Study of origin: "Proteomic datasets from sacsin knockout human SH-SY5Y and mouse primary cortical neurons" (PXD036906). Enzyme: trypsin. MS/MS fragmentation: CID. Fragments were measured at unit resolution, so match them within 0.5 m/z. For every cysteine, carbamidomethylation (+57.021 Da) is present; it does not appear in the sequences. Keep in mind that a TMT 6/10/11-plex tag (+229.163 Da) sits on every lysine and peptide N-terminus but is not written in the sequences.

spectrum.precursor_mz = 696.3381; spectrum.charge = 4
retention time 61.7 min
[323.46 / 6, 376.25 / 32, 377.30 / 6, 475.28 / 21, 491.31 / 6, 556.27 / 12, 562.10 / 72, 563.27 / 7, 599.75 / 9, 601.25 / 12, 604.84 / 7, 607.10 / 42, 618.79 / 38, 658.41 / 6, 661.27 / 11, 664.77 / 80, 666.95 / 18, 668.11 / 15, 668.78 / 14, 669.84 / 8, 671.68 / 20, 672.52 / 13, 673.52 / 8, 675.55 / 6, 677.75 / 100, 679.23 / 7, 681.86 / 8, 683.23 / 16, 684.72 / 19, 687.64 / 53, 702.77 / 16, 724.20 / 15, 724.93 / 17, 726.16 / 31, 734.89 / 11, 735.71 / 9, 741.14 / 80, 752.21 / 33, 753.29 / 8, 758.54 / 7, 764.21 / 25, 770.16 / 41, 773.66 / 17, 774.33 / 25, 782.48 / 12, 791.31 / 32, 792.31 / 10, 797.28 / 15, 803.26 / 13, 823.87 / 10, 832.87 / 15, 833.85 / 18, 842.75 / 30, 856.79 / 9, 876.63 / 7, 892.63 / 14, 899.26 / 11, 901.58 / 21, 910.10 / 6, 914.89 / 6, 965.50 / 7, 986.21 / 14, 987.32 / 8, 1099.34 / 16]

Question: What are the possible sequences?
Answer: SCCDYALHVDITHW[Trp->Kynurenin]NDSVK
Confidence: fairly high, 90%

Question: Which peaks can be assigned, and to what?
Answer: 677.75 y(15) 3+, 664.77 b(14) 3+, 741.14 b(16) 3+, 562.10 y(3) or y(12) 3+, 770.16 b(17) 3+, 618.79 b(8) 2+, 752.21 b(4), 376.25 y(1), 791.31 y(5), 726.16 b(10) 2+, 842.75 y(12) 2+, 774.33 y(5)-NH3 or y(11) 2+, 475.28 y(2), 901.58 b(13) 2+, 666.95 y(9) 2+, 702.77 b(15) 3+, 1099.34 b(7), 724.20 y(10) 2+ or a(4), 832.87 b(12) 2+, 668.78 b(9) 2+, 986.21 b(6), 803.26 b(18) 3+, 782.48 b(11) 2+, 899.26 y(13) 2+, 792.31 y(5) 13C, 823.87 b(12)-H2O 2+, 599.75 y(13) 3+, 753.29 b(4) 13C, 987.32 b(6) 13C, 491.31 y(6) 2+, 377.30 y(1) 13C

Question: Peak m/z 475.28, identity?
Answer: m/z 475.28 is labelled y(2), which refers to the last 2 residues (VK), charge 1+.